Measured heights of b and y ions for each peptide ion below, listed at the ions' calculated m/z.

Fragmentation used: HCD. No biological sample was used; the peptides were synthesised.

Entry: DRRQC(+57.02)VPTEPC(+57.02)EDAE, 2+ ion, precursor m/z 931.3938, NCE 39
148.060  31 <y1>
219.098  17 <y2>
272.135  8 <b2>
428.236  13 <b3>
456.727  5 <b7^2+>
507.251  9 <b8^2+>
556.295  4 <b4>
571.772  66 <b9^2+>
620.299  7 <b10^2+>
623.198  5 <y5>
700.314  15 <b11^2+>
716.326  7 <b5>
720.250  66 <y6>
764.835  61 <b12^2+>
815.394  8 <b6>
822.349  100 <b13^2+>
873.880  33 <y14^2+>
1047.394  10 <y9>
1142.537  7 <b9>

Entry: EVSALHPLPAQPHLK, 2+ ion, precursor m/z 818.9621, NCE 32
147.113  2 <y1>
229.118  5 <b2>
260.197  7 <y2>
316.150  4 <b3>
387.187  15 <b4>
395.732  3 <y7^2+>
397.256  7 <y3>
494.309  49 <y4>
500.271  12 <b5>
500.801  3 <y9^2+>
508.282  2 <b10^2+>
569.330  17 <y10^2+>
572.311  3 <b11^2+>
620.838  2 <b12^2+>
622.367  3 <y5>
625.872  1 <y11^2+>
637.330  36 <b6>
661.391  1 <y12^2+>
689.367  16 <b13^2+>
693.404  2 <y6>
704.907  4 <y13^2+>
734.383  3 <b7>
745.909  5 <b14^2+>
754.441  1 <y14^2+>
790.457  41 <y7>
847.467  9 <b8>
903.541  9 <y8>
1000.594  100 <y9>
1015.557  6 <b10>
1137.653  17 <y10>
1143.616  28 <b11>
1240.668  1 <b12>
1250.737  2 <y11>
1321.774  1 <y12>
1377.727  2 <b13>
1408.806  2 <y13>

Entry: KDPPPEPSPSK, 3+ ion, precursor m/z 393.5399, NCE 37
147.113  15 <y1>
219.621  1 <b4^2+>
234.145  26 <y2>
244.129  18 <b2>
258.145  9 <y5^2+>
331.198  79 <y3>
341.182  100 <b3>
418.230  26 <y4>
438.235  84 <b4>
515.282  27 <y5>
535.287  1 <b5>
664.330  2 <b6>
741.378  1 <y7>

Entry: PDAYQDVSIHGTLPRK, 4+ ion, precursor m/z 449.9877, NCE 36
147.113  15 <y1>
213.087  56 <b2>
284.124  93 <b3>
400.267  21 <y3>
404.743  93 <y7^2+>
447.187  32 <b4>
504.801  25 <y9^2+>
513.351  8 <y4>
554.335  11 <y10^2+>
575.246  6 <b5>
611.849  7 <y11^2+>
614.398  14 <y5>
671.420  100 <y6>
690.273  18 <b6>
808.479  38 <y7>
1008.595  7 <y9>

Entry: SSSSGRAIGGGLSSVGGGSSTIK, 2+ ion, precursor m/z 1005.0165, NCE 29
147.113  50 <y1>
260.197  52 <y2>
361.245  32 <y3>
448.277  31 <y4>
535.309  22 <y5>
562.258  31 <b6>
633.295  20 <b7>
649.352  34 <y7>
706.373  99 <y8>
737.866  14 <b18^2+>
746.379  100 <b8>
781.382  19 <b19^2+>
803.401  26 <b9>
805.441  21 <y9>
874.469  34 <y20^2+>
875.422  18 <b21^2+>
892.473  24 <y10>
917.984  43 <y21^2+>
931.964  28 <b22^2+>
979.505  25 <y11>
1030.528  49 <b12>
1117.560  46 <b13>
1204.592  46 <b14>
1263.654  47 <y15>
1303.660  88 <b15>
1360.682  46 <b16>
1417.703  16 <b17>
1474.724  15 <b18>
1862.920  22 <b22>

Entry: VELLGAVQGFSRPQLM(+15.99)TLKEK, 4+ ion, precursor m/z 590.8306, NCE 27
147.113  8 <y1>
229.118  69 <b2>
276.155  3 <y2>
342.202  34 <b3>
455.286  5 <b4>
512.308  3 <b5>
517.617  3 <y13^3+>
552.310  3 <y9^2+>
560.303  8 <y14^3+>
583.345  23 <b6>
593.326  11 <y15^3+>
630.361  5 <y10^2+>
636.012  23 <y17^3+>
673.707  23 <y18^3+>
673.877  16 <y11^2+>
682.413  5 <b7>
711.401  24 <y19^3+>
747.411  20 <y12^2+>
754.416  5 <y20^3+>
775.922  100 <y13^2+>
839.951  64 <y14^2+>
889.485  13 <y15^2+>
925.004  4 <y16^2+>
953.514  38 <y17^2+>
1010.056  4 <y18^2+>

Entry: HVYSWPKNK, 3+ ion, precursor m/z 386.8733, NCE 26
147.113  10 <y1>
237.135  34 <b2>
243.655  34 <y4^2+>
261.156  27 <y2>
336.695  2 <y5^2+>
337.158  4 <b5^2+>
380.211  1 <y6^2+>
389.251  15 <y3>
400.198  15 <b3>
461.743  12 <y7^2+>
486.303  100 <y4>
487.230  46 <b4>
506.754  3 <b8^2+>
511.277  7 <y8^2+>
672.383  4 <y5>
673.309  7 <b5>
759.415  7 <y6>
922.478  1 <y7>

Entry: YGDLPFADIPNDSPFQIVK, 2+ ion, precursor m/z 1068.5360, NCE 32
147.113  5 <y1>
221.092  6 <b2>
246.181  6 <y2>
336.119  80 <b3>
359.265  5 <y3>
449.203  9 <b4>
487.324  3 <y4>
546.256  4 <b5>
572.803  2 <y10^2+>
693.324  3 <b6>
731.445  16 <y6>
764.361  3 <b7>
818.477  23 <y7>
844.438  4 <y15^2+>
879.388  12 <b8>
933.504  5 <y8>
992.472  5 <b9>
1047.547  4 <y9>
1144.600  100 <y10>
1257.684  14 <y11>
1372.711  12 <y12>
1443.748  11 <y13>
1590.816  5 <y14>
1687.869  12 <y15>

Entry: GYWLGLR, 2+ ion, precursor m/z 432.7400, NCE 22
175.119  4 <y1>
221.092  20 <b2>
288.203  3 <y2>
322.698  37 <y5^2+>
345.224  72 <y3>
404.229  2 <y6^2+>
407.171  31 <b3>
458.309  67 <y4>
520.255  4 <b4>
577.277  1 <b5>
644.388  100 <y5>
690.361  1 <b6>

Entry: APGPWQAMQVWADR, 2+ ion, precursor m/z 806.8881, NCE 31
169.097  14 <b2>
175.119  30 <y1>
226.119  6 <b3>
290.146  7 <y2>
323.171  2 <b4>
361.183  17 <y3>
509.251  6 <b5>
547.262  35 <y4>
552.766  1 <y9^2+>
637.309  13 <b6>
645.806  3 <y10^2+>
646.331  21 <y5>
694.332  29 <y11^2+>
708.346  5 <b7>
722.843  13 <y12^2+>
771.370  82 <y13^2+>
774.389  28 <y6>
839.387  3 <b8>
905.430  54 <y7>
967.445  4 <b9>
976.467  100 <y8>
1066.514  4 <b10>
1104.526  62 <y9>
1252.593  1 <b11>
1290.605  27 <y10>
1387.658  18 <y11>
1438.657  2 <b13>
1444.679  57 <y12>
1541.732  2 <y13>